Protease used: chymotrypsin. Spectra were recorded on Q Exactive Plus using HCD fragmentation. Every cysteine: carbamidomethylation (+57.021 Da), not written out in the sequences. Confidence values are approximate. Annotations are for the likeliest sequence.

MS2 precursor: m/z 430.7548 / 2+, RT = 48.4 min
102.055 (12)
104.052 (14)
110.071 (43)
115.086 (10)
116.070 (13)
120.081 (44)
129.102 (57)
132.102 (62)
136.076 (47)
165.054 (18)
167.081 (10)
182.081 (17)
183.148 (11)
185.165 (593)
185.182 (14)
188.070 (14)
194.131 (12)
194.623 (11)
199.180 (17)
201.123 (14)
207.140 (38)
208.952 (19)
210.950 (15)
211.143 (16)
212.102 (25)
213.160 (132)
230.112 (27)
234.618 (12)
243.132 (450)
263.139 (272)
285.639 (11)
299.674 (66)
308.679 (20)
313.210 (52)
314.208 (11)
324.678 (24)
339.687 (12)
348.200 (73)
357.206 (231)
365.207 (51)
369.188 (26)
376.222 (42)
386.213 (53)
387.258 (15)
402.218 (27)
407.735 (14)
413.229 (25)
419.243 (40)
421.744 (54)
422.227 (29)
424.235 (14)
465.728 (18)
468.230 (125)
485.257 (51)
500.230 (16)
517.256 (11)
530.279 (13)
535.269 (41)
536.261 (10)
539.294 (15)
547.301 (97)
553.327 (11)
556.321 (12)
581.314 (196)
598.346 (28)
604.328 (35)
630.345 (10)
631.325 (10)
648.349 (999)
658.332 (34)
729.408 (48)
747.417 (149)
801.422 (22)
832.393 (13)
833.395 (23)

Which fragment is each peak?
132.102 y1, 263.139 y2, 419.243 y3, 547.301 y4, 648.349 y5, 324.678 y5++, 747.417 y6, 213.160 b2, 314.208 b3, 729.408 b6, 365.207 b6++, 402.218 y3-NH3, 530.279 y4-NH3, 631.325 y5-NH3, 185.165 a2, 201.123 internal VT, 212.102 internal TQ-H2O, 230.112 internal TQ, 386.213 internal TQR, 517.256 internal TQRM, 104.052 Imm-M

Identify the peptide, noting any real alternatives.
LVTQRML
Estimated confidence: high, 99%

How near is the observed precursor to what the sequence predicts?
Against the calculated m/z of 430.7548, the error is +0.1 ppm.

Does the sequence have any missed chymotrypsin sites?
1 found, after L1.